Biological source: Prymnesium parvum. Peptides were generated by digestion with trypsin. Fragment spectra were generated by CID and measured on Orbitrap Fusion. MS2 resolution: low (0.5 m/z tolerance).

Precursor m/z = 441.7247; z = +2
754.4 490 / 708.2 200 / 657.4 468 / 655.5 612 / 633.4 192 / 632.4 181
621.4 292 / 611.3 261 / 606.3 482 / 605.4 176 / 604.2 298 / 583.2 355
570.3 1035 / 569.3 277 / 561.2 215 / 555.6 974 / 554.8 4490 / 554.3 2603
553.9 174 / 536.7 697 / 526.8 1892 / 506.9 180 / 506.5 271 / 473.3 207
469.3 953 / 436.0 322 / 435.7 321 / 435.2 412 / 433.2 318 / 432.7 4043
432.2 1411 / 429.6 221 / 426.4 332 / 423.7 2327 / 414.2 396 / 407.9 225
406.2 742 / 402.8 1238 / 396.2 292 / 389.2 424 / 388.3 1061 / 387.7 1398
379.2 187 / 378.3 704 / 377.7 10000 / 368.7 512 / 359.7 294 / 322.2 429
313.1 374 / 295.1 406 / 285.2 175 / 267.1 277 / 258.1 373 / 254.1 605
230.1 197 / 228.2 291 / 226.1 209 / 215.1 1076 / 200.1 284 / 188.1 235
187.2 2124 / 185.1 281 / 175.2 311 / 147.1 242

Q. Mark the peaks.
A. 175.2 -> y1 +R, 322.2 -> y2 +F, 469.3 -> y3 +F, 570.3 -> y4 +T, 657.4 -> y5 +S, 754.4 -> y6 +P, 377.7 -> y6++, 226.1 -> b3 +AGP, 313.1 -> b4 +S, 414.2 -> b5 +T, 561.2 -> b6 +F, 295.1 -> b4-H2O, 396.2 -> b5-H2O, 432.7 -> p-H2O++

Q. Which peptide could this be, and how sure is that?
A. {"AGPSTFFR": "99%"}

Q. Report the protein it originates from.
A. Mitochondrial carrier protein (AB1Y20_022212, A0AB34JGF3), residues 130 to 137.

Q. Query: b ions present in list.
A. b3, b4, b5 and b6.

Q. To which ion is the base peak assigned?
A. Peak m/z 377.7 -> y6++: the last 6 residues (PSTFFR), charge 2+.

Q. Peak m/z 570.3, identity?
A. The peak at m/z 570.3 is the ion y4, which here means the last 4 residues (TFFR), charge 1+.